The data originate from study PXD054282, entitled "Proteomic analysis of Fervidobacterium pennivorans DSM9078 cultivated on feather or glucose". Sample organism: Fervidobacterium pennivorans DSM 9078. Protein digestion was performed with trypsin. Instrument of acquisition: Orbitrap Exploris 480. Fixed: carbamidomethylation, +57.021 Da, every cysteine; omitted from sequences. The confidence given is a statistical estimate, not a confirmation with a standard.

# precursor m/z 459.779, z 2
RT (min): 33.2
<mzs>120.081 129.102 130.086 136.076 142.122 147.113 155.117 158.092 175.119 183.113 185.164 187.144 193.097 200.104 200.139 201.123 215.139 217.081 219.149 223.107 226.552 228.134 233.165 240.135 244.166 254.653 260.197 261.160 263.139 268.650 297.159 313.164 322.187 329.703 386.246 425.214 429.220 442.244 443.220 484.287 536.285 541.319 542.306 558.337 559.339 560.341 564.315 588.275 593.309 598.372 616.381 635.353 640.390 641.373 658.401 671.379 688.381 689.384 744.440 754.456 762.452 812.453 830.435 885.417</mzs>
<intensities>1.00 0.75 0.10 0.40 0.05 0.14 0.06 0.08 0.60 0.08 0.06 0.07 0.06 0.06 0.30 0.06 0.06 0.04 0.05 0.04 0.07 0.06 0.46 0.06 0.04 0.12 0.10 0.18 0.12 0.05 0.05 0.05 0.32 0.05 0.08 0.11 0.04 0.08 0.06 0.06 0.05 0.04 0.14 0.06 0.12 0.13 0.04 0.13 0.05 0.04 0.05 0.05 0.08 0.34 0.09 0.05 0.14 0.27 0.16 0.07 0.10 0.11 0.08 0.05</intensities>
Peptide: FIVLRDR
Reliability: fairly high, 95%
Molecular formula: C42H71N13O10; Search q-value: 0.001; Protein: Aspartate--tRNA ligase (aspS, H9UEJ4); Precursor neutral mass: 917.543 Da
Fragment assignments:
- Imm-F, 120.081
- y(1), 175.119
- a(2), 233.165
- y(5)-NH3, 641.373
- b(2), 261.160
- b(6), 744.440
- y(4)-NH3, 542.306
- y(4), 559.339
- y(5), 658.401
- y(1)-NH3, 158.092
- y(6)++, 386.246
- y(5)-H2O, 640.390
- y(6)-NH3, 754.456
- int(VLRD), 484.287
- y(5)++, 329.703
- y(3)-NH3, 429.220
- y(4)-H2O, 541.319